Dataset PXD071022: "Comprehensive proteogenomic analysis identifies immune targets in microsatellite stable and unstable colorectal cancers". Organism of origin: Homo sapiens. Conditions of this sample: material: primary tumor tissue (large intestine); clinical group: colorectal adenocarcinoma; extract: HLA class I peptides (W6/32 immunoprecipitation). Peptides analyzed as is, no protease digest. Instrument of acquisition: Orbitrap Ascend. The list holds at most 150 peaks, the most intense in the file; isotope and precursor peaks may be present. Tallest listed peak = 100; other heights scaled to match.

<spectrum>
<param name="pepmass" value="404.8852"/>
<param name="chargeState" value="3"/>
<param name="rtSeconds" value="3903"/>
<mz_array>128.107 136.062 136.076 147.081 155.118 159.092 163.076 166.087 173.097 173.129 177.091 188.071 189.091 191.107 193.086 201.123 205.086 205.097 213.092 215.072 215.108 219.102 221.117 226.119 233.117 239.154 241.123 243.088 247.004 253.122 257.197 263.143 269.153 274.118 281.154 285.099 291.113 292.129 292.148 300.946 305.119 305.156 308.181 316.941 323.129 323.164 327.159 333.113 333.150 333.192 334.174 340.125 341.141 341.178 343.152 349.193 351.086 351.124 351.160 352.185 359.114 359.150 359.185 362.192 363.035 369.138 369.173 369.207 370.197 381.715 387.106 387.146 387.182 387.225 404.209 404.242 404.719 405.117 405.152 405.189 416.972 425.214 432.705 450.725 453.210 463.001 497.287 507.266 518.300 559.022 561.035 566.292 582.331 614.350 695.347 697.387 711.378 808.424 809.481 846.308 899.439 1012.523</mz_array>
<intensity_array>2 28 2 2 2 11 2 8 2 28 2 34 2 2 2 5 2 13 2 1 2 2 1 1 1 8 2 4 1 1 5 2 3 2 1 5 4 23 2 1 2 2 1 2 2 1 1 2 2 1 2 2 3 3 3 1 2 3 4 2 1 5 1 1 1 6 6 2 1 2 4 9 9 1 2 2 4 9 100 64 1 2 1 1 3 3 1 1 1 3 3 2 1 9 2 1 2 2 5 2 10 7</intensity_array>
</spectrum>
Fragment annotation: {"205.10": "y1", "333.19": "y2", "349.19": "y5 2+", "899.44": "y7", "1012.52": "y8", "201.12": "b2", "173.13": "a2", "340.13": "int(SDH)", "453.21": "int(ISDH)", "159.09": "W immonium"}
Best match: TVISDHINKW - 0.99
Error: +3.2 ppm | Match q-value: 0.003 | Organism: Homo sapiens | Order taken from the database: T1-V2, S4-D5, H6-N8